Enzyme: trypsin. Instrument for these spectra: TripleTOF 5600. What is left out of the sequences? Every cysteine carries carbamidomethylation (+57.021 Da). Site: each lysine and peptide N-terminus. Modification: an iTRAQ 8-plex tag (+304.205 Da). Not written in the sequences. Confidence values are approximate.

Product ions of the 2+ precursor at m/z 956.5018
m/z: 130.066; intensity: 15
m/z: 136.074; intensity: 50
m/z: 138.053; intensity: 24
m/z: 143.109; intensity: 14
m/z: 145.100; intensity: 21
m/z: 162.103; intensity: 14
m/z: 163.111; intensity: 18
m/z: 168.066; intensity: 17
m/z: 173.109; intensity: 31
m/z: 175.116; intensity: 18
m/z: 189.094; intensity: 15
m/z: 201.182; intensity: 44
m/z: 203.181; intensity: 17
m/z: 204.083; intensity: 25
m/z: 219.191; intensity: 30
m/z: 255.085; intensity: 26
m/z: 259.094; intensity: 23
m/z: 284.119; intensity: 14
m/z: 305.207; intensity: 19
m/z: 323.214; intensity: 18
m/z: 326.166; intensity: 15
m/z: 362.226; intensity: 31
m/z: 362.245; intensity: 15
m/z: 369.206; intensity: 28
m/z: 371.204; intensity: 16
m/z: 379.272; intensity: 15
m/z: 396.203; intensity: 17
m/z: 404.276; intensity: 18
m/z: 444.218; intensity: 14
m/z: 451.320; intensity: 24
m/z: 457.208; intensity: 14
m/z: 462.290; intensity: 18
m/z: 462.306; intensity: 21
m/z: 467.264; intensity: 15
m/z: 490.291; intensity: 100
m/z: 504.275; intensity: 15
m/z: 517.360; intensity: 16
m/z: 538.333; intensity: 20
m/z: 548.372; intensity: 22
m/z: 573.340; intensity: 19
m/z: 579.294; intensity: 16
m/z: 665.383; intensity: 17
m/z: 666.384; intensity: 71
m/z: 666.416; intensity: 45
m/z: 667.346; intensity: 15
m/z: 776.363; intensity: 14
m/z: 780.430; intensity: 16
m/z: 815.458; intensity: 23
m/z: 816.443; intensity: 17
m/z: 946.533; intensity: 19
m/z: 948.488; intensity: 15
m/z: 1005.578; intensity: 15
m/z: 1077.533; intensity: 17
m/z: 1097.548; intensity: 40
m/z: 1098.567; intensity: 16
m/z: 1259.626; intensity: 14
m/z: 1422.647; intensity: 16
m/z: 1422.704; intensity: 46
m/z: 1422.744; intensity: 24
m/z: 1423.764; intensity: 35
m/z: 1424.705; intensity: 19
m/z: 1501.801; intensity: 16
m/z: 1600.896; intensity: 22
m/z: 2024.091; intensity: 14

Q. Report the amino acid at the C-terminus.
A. R = arginine.

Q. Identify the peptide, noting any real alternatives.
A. GQPLDMWLYISER
Posterior probability: 0.99

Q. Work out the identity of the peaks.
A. 175.116 [y1], 504.275 [y4], 667.346 [y5], 780.430 [y6], 1097.548 [y8], 1422.704 [y11], 490.291 [b2], 815.458 [b5], 948.488 [y7-H2O], 462.290 [a2], 457.208 [internal PLDM], 136.074 [immonium Y]

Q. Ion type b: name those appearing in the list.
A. b2 and b5.